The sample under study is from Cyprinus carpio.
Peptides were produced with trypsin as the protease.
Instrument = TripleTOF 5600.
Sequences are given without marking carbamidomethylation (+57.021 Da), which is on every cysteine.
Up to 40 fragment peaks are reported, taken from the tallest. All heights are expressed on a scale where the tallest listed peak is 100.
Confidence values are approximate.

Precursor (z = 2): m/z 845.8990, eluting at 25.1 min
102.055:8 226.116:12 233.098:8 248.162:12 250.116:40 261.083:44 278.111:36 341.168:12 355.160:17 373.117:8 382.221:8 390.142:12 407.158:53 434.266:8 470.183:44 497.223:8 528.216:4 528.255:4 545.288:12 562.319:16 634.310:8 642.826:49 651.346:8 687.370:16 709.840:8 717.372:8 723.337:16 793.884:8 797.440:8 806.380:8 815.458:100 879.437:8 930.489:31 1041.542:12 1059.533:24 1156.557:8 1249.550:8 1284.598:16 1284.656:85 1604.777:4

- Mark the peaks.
  248.16 (y2 +TK); 434.27 (y4 +SV); 562.32 (y5 +Q); 815.46 (y8 +PGV); 930.49 (y9 +D); 1059.53 (y10 +E); 1284.66 (y12 +PQ); 642.83 (y12^2+); 278.11 (b2 +NY); 407.16 (b3 +E); 545.29 (y5-NH3); 797.44 (y8-H2O); 634.31 (y12-NH3^2+); 261.08 (b2-NH3); 250.12 (a2); 355.16 (internal EPQ); 102.06 (immonium E)

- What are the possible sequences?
  NYEPQEDPGVQSVTK (prob. 0.99)

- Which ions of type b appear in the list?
  b2 and b3.

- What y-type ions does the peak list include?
  y2, y4, y5, y8, y9, y10 and y12.

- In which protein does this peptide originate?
  Transaldolase (A0A8C2DHP3), residues 251 to 265 (not unique: other genes encoding it, 4).

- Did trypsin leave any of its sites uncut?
  None present.